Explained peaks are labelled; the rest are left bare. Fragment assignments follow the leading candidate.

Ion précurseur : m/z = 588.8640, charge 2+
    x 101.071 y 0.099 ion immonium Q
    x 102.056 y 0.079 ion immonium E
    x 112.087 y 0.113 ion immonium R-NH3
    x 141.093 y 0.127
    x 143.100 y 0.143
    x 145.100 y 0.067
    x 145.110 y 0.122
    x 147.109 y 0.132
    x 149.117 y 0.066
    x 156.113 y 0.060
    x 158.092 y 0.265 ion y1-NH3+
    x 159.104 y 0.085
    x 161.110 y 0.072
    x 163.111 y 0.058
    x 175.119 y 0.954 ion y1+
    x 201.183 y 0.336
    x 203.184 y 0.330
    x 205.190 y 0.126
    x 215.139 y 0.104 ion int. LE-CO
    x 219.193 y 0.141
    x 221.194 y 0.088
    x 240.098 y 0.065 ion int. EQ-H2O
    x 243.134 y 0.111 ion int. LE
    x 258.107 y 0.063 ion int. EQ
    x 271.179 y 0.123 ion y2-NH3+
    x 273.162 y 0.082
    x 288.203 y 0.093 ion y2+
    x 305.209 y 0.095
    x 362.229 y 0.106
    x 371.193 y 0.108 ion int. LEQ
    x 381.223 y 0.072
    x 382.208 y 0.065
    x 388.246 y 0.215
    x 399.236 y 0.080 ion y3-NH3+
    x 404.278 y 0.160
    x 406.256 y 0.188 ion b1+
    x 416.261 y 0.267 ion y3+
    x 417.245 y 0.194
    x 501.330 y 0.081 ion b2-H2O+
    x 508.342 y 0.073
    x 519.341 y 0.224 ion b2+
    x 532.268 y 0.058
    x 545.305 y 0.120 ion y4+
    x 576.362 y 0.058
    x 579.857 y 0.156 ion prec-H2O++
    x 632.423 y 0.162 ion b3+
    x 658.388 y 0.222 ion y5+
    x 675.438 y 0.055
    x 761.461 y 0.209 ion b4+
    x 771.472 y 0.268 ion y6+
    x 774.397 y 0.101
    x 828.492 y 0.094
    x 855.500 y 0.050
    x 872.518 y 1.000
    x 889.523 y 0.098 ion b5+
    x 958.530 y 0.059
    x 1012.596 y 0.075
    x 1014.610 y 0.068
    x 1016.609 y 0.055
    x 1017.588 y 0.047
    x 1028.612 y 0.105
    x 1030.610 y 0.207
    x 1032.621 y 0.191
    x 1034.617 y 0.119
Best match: [iTRAQ8plex]-TLLEQLR
Conf.: almost certain
Modified residues: an iTRAQ 8-plex tag on the N-terminus
Calculated mass: 1175.7181 Da
Error: -3.9 ppm
Matched intensity: 44%
Backbone bonds with an ion: 6 of 6
From protein: Transaldolase (tal, B0JSK1)
Location: 4-10
Species: Microcystis aeruginosa

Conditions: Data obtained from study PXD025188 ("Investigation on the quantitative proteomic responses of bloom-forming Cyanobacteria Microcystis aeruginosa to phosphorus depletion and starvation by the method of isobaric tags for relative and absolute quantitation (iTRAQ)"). Species of origin: Microcystis aeruginosa. Recorded for this sample: strain: FACHB-905; material: cells; medium: BG-11 with varied phosphorus; time: 7 days; mixed conditions: phosphorus 5.4 mg/L (2 replicates), 0.054 mg/L (3 replicates), 0 mg/L (3 replicates); fraction: SCX fraction 5. Protease for the digest: trypsin. Acquisition: HCD on Q Exactive HF.